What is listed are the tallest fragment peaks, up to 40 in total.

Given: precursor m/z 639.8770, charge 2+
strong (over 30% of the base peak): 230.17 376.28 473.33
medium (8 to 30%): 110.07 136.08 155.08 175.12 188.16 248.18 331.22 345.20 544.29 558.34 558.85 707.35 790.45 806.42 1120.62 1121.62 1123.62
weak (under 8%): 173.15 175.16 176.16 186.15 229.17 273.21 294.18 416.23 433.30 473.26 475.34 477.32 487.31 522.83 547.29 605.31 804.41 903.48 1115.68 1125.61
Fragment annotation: 136.08 is immonium Y | 230.17 is whole tag | 345.20 is b1 | 376.28 is y1 | 416.23 is b2 | 473.26 is b3 | 473.33 is y2 | 544.29 is b4 | 707.35 is b5 | 806.42 is b6 | 903.48 is b7
Sequences that fit:
1) (tmt)-DAGAYVPK(tmt) - firm, 99%
Mods: a TMT 6/10/11-plex tag on the N-terminus and a TMT 6/10/11-plex tag on K8
Molecular formula: C53[13C]8H97N11[15N]2O16
Theoretical neutral mass: 1277.7385 Da
Mass error: +0.7 ppm
Explained intensity: 51%
Protein's organism: Oreochromis niloticus
Observed mass: 1277.739 Da
Order not fixed by the main ion series: none

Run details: Sample species: Oreochromis niloticus niloticus. Conditions of this sample: fraction: 10. The peptides result from digestion with trypsin. Measured on Q Exactive (HCD).